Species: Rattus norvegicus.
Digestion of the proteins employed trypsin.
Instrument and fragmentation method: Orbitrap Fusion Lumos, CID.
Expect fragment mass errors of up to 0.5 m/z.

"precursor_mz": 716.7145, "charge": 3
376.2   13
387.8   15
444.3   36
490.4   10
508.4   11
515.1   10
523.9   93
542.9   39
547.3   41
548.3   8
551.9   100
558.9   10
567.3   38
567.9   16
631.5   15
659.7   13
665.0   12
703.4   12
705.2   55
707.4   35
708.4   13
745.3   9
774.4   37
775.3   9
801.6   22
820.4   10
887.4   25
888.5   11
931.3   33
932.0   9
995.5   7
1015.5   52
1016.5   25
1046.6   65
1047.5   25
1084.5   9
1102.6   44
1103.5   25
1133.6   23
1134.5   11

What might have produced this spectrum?
[+229.1629]-TATAEALQSPELC[+57.0215]GNK[+229.1629]
Estimated probability: 99%
Not ruled out: none close

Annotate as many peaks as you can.
551.9 (b9++); 523.9 (y7++); 1046.6 (y7); 1015.5 (b8); 1102.6 (b9); 547.3 (y3); 542.9 (b9-H2O++); 567.3 (y8++); 774.4 (b6); 707.4 (y4); 1016.5 (b8 isotope); 1103.5 (b9 isotope); 1047.5 (y7 isotope); 1133.6 (y8); 801.6 (b13++); 387.8 (b6++); 631.5 (y9++); 376.2 (y1); 708.4 (y4 isotope); 703.4 (b5); 665.0 (b11++); 508.4 (b8++); 1134.5 (y8 isotope); 490.4 (y2); 820.4 (y5); 775.3 (b6 isotope); 548.3 (y3 isotope)

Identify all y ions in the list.
y1, y2, y3, y4, y5, y7, y8 and y9.

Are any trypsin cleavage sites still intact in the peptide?
No.

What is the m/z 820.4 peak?
The m/z 820.4 peak is y5, meaning the last 5 residues (LCGNK), charge 1+.